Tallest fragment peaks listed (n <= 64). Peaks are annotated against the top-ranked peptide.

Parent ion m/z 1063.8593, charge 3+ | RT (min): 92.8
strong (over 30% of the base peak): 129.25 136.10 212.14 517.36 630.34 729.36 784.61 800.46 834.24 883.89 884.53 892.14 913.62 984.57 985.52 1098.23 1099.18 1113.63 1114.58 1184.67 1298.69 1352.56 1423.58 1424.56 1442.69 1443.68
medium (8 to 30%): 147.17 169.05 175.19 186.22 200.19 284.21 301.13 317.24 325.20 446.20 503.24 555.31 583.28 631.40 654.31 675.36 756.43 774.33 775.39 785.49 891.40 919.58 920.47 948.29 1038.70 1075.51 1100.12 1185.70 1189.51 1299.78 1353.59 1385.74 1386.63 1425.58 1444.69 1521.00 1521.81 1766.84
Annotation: 147.17 -> y1, 317.24 -> y3, 446.20 -> y4, 517.36 -> y5, 630.34 -> y6, 729.36 -> y7, 800.46 -> y8, 913.62 -> y9, 984.57 -> y10, 1113.63 -> y11, 1184.67 -> y12, 1298.69 -> y13, 1385.74 -> y14, 1442.69 -> y15, 1766.84 -> y18, 883.89 -> y18++, 919.58 -> y19++, 200.19 -> b2, 129.25 -> b3++, 503.24 -> b5, 675.36 -> b7, 774.33 -> b8, 1075.51 -> b11, 1189.51 -> b13, 1352.56 -> b14, 1423.58 -> b15, 756.43 -> b8-H2O, 136.10 -> Y immonium, 631.40 -> y6 iso1, 985.52 -> y10 iso1, 1114.58 -> y11 iso1, 1185.70 -> y12 iso1, 1299.78 -> y13 iso1, 1353.59 -> b14 iso1, 1386.63 -> y14 iso1, 1424.56 -> b15 iso1, 1443.68 -> y15 iso1
Proposed peptide: AKGMN(+0.98)TAVGDEGGYAPNLGSNAEALAVIAEAVK
Chance of being right: 95%
Monoisotopic mass: 3188.5660 Da | Precursor mass error: -3.1 ppm | Matched intensity: 60% | Bonds covered: 23 of 32 | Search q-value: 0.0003 | Measured neutral mass: 3188.556 Da

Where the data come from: Cleavage enzyme: trypsin. Fragment spectra were generated by HCD and measured on Orbitrap Fusion. Fragment m/z values are accurate only to about 0.5.